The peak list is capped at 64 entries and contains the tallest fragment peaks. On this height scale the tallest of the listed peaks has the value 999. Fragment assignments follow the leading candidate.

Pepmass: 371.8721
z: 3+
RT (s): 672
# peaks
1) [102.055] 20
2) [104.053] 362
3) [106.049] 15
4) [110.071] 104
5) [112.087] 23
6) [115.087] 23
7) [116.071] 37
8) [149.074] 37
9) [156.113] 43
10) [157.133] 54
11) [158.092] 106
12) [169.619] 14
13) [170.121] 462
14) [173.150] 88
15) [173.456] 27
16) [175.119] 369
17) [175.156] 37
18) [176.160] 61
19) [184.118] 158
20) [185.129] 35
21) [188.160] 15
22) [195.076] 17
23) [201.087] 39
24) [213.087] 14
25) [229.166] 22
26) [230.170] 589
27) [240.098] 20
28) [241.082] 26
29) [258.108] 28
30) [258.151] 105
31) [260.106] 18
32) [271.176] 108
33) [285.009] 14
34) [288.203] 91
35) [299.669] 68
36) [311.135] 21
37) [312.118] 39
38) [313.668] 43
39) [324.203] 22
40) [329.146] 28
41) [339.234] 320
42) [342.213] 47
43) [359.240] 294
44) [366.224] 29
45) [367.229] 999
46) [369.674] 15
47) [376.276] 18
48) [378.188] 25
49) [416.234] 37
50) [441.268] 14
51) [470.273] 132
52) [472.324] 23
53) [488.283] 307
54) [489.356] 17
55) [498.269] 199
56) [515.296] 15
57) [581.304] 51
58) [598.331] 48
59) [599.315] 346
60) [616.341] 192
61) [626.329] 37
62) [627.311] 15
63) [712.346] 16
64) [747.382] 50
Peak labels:
* 102.055 = imm(E)
* 104.053 = imm(M)
* 110.071 = imm(H)
* 112.087 = imm(R-NH3)
* 157.133 = internal-AL-CO
* 158.092 = y1-NH3
* 175.119 = y1
* 184.118 = b1 2+
* 185.129 = internal-AL
* 201.087 = internal-EA
* 230.170 = whole tag
* 240.098 = internal-QE-H2O
* 258.108 = internal-QE
* 260.106 = internal-MQ
* 271.176 = y2-NH3
* 288.203 = y2
* 299.669 = y5-H2O 2+
* 311.135 = internal-QEA-H2O
* 313.668 = b3 2+
* 329.146 = internal-QEA
* 339.234 = a1
* 342.213 = y3-NH3
* 359.240 = y3
* 367.229 = b1
* 369.674 = b4-NH3 2+
* 378.188 = b4 2+
* 470.273 = a2
* 488.283 = y4
* 498.269 = b2
* 598.331 = a3
* 599.315 = y5-NH3
* 616.341 = y5
* 626.329 = b3
* 747.382 = y6
Candidate: [TMT6plex]-HMQEALR (secure)
Chemical formula: C44[13C]4H81N14[15N]O13S
Explained intensity: 80%
Bonds covered: 6 of 6
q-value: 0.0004
Organism: Homo sapiens
Residues whose order the peaks leave open: none

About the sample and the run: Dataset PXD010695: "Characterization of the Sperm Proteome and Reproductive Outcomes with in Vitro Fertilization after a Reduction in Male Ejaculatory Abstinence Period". The sample derives from Homo sapiens. Experimental condition: material: sperm from semen; clinical group: normal. Protease for the digest: trypsin. Spectra were acquired by HCD fragmentation; the instrument was Orbitrap Fusion.